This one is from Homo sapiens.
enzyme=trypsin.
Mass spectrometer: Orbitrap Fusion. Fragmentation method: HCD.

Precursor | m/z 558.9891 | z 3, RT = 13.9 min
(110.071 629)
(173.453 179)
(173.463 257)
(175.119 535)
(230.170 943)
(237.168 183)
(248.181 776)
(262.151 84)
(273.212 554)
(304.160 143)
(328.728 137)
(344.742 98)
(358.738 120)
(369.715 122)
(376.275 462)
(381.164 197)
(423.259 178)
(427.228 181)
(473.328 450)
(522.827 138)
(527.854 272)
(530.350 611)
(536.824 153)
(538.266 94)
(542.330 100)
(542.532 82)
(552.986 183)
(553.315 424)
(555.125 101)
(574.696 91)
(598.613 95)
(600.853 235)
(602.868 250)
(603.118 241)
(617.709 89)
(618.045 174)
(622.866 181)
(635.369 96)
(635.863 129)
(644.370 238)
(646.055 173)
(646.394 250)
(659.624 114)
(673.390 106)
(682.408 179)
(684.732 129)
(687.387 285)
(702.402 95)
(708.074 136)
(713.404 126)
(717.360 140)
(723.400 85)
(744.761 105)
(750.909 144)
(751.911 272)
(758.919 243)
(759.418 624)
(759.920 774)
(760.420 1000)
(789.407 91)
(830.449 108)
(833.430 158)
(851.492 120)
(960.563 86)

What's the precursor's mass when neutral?
First m/z − 1.00728, then × 3: 1673.945 Da.

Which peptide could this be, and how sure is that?
[+229.1629]-K[+229.1629]EELNQSVNR
Match confidence: 99%
Other candidates: none close

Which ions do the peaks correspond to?
175.119: y1
230.170: cleaved tag
358.738: b2^2
423.259: b3^2
536.824: b5^2
552.986: prec-H2O^3
553.315: prec-NH3^3
600.853: b6^2
635.369: b7-H2O^2
635.863: b7-NH3^2
644.370: b7^2
717.360: y6
830.449: y7

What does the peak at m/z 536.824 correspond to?
Ion b5^2 is the peak at m/z 536.824: the first 5 residues (KEELN), charge 2+.